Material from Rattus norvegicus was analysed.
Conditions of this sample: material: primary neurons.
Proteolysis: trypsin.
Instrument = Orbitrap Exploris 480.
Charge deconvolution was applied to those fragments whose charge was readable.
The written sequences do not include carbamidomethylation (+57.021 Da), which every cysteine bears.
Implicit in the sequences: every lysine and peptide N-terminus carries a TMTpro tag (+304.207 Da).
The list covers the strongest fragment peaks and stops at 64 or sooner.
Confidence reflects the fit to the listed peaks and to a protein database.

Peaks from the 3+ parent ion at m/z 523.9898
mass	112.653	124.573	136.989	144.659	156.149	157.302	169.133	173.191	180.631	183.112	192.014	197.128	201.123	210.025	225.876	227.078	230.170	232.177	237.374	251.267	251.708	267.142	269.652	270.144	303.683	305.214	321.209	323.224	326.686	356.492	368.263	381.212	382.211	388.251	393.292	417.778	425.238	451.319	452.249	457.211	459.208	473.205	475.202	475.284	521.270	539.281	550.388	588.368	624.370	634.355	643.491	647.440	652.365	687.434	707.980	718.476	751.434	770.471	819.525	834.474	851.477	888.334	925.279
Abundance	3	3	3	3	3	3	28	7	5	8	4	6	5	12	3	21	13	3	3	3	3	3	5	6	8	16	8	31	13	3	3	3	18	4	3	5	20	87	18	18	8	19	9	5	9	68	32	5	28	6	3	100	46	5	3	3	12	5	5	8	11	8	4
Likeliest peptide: M[Oxidation]SLVTAPVK (very strong)
Molecular formula: C58[13C]14H126N12[15N]4O19S; Precursor mass error: +1.2 ppm; Intensity explained: 62%; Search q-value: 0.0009; Taxon: Rattus norvegicus; Measured neutral mass: 1568.948 Da; Order not fixed by the main ion series: none
Labelled peaks: internal PV-CO = 169.133, internal SL-H2O = 183.112, internal PV = 197.128, internal SL = 201.123, internal TAP = 270.144, intact tag = 305.214, y1 = 451.319, b1 = 452.249, b2-CH4SO = 475.284, b2-H2O = 521.270, b2 = 539.281, y2 = 550.388, b3-CH4SO = 588.368, a3 = 624.370, b3-H2O = 634.355, y3 = 647.440, b3 = 652.365, b4-CH4SO = 687.434, y4 = 718.476, b4 = 751.434, y5 = 819.525, b5-H2O = 834.474